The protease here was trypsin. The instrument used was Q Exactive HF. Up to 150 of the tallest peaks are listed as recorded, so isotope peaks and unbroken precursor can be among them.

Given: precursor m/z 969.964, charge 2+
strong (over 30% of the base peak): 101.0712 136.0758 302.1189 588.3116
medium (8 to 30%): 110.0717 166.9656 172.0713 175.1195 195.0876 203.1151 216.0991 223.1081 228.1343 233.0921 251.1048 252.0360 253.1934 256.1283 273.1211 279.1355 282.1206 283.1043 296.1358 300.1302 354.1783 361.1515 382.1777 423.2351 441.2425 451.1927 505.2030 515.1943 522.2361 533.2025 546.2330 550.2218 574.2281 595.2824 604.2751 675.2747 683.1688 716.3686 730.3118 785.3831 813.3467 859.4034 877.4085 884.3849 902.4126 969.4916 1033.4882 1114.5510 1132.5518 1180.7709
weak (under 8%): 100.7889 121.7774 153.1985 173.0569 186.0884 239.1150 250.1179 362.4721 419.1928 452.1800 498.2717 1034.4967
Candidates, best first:
1. YSQGNVSAVGVTYDGHTAL: 90%
PTMs: none | Chemical formula: C84H127N23O30 | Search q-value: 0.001 | Cleavage: one end was not made by the enzyme | Stretches of unproven order: Y1-S2, Q3-N5, V6-A8, G10-V11, T12-D14, H16-L19
Assigned peaks: immonium Q = 101.0712; immonium H = 110.0717; immonium Y = 136.0758; a2 = 223.1081; int. AVG = 228.1343; b2-H2O = 233.0921; b2 = 251.1048; int. GHT = 296.1358; int. QGN = 300.1302; b3-H2O = 361.1515; y4-H2O = 423.2351; y4 = 441.2425; y5 = 498.2717; b5-NH3 = 533.2025; b5 = 550.2218; y6-H2O = 595.2824; y8-H2O = 859.4034; y8 = 877.4085; y10 = 1033.4882; y10 13C = 1034.4967; y11-H2O = 1114.5510; y11 = 1132.5518